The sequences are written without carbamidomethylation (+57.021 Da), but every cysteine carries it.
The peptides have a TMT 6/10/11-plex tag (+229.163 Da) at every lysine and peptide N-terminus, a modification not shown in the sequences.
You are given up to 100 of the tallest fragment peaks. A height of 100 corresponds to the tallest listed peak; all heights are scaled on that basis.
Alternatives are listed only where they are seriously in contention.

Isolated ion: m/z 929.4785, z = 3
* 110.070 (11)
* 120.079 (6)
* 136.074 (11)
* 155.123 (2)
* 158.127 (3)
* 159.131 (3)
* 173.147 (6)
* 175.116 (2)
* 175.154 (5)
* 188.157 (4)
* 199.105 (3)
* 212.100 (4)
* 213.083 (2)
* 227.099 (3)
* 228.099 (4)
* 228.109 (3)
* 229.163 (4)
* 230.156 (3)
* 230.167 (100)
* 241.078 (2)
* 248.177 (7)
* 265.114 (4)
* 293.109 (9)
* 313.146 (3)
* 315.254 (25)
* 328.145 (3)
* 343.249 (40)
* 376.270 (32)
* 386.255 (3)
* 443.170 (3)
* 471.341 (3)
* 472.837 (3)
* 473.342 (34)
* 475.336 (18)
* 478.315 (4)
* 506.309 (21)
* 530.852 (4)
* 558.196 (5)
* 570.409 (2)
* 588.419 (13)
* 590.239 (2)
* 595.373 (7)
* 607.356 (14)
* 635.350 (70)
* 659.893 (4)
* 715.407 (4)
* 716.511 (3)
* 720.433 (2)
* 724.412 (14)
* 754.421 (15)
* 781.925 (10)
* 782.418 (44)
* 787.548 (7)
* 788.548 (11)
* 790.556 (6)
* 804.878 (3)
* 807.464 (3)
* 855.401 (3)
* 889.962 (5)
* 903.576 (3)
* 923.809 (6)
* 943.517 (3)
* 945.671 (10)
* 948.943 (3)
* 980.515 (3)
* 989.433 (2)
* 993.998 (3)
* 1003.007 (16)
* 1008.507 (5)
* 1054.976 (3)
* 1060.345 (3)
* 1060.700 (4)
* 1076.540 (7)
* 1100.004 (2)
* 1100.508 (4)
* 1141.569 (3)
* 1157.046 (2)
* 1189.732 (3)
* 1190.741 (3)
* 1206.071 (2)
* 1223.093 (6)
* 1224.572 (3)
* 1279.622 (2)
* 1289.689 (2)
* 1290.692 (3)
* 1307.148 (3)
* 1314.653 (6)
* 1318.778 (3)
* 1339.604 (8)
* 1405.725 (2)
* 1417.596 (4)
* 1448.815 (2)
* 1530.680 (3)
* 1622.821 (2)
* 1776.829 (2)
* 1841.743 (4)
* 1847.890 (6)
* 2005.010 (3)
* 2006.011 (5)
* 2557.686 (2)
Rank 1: IYEFPETDDEEEN(deam)KLVK
Estimated confidence: confident, 99%
Not ruled out: none in contention
Elemental formula: C117[13C]12H199N22[15N]3O42 | Share of listed intensity explained: 77% | Backbone bonds with an ion: 14 of 16 | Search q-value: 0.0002 | Species: Mus musculus | Precursor neutral mass: 2785.414 Da
Labelled peaks: imm. F (120.079) | imm. Y (136.074) | int PE-CO (199.105) | int PE (227.099) | tag ion (230.167) | int YE-CO (265.114) | int YE (293.109) | a1 (315.254) | int PET (328.145) | b1 (343.249) | y1 (376.270) | int PETD (443.170) | int KL (471.341) | y4++ (473.342) | y2 (475.336) | a2 (478.315) | b2 (506.309) | y5++ (530.852) | int PETDD (558.196) | y3-H2O (570.409) | y3 (588.419) | y6++ (595.373) | a3 (607.356) | b3 (635.350) | y7++ (659.893) | y8-H2O++ (715.407) | y8++ (724.412) | a4 (754.421) | y9++ (781.925) | b4 (782.418) | y11++ (889.962) | p-NH3+++ (923.809) | y4 (945.671) | a6 (980.515) | y13-H2O++ (993.998) | y13++ (1003.007) | b6 (1008.507) | y5 (1060.700) | y14++ (1076.540) | b14++ (1100.004) | b14++ iso1 (1100.508) | y6 (1189.732) | y6 iso1 (1190.741) | b16++ (1206.071) | b8 (1224.572) | y7 (1318.778) | b9 (1339.604) | b13 (1841.743) | y13 (2005.010) | y13 iso1 (2006.011)

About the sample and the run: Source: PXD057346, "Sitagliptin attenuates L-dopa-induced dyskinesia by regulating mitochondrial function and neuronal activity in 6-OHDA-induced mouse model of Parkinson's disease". Organism(s): Mus musculus. Striatal proteins digested on S-Trap with trypsin/LysC, TMT 11-plex labelled, pooled, high-pH reversed-phase fractionated into 24 fractions; nanoLC on C18 with Orbitrap Exploris 240 plus FAIMS Pro (CV -45/-60), HCD MS/MS. Conditions of this sample: run type: fraction series; material: striatum; mixed conditions: vehicle + L-dopa and sitagliptin + L-dopa; fraction: fraction 05. Protein cleavage by trypsin. Mass spectrometer Orbitrap Exploris 240, fragmentation HCD.